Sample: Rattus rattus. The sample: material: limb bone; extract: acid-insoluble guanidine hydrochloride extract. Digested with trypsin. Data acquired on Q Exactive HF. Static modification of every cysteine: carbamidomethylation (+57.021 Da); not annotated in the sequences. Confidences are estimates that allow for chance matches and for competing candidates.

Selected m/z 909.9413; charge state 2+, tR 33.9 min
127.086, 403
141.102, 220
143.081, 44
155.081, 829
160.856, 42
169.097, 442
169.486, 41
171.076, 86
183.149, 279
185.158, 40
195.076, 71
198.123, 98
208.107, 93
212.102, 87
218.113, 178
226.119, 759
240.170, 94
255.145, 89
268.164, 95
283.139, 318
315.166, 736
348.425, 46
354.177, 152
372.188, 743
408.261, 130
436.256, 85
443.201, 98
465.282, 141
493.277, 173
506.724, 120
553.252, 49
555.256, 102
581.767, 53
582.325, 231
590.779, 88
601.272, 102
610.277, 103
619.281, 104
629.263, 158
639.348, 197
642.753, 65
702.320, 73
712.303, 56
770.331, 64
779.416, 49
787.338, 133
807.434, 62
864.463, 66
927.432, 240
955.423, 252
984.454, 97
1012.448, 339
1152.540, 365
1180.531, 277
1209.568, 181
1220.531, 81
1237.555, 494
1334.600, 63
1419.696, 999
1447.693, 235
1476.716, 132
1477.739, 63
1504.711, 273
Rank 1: NGDRGETGPAGPAGPIGPAGA (0.99)
Modified residues: none; Elemental formula: C75H119N25O28; Explained intensity: 85%; Source protein: Collagen alpha-1(I) chain (Col1a1, P02454); Observed mass: 1817.868 Da; Specificity: one end was not made by the enzyme
Marked peaks: 218.113 y3 +AGA; 315.166 y4 +P; 372.188 y5 +G; 582.325 y7 +PI; 639.348 y8 +G; 807.434 y10 +PA; 864.463 y11 +G; 443.201 b4; 629.263 b6 +GE; 787.338 b8 +TG; 955.423 b10 +PA; 1012.448 b11 +G; 506.724 b11^2; 555.256 b12^2 +P; 1180.531 b13 +A; 590.779 b13^2; 1237.555 b14 +G; 619.281 b14^2; 1334.600 b15 +P; 1447.693 b16 +I; 1504.711 b17 +G; 712.303 b7-H2O; 581.767 b13-H2O^2; 1220.531 b14-NH3; 610.277 b14-H2O^2; 601.272 a6; 927.432 a10; 984.454 a11; 1152.540 a13; 1209.568 a14; 1419.696 a16; 1476.716 a17; 127.086 GP-CO internal; 141.102 PA-CO internal; 155.081 GP internal; 169.097 PA internal; 226.119 GPA internal; 268.164 GPI internal; 283.139 GPAG internal; 436.256 PAGPI internal; 493.277 PAGPIG internal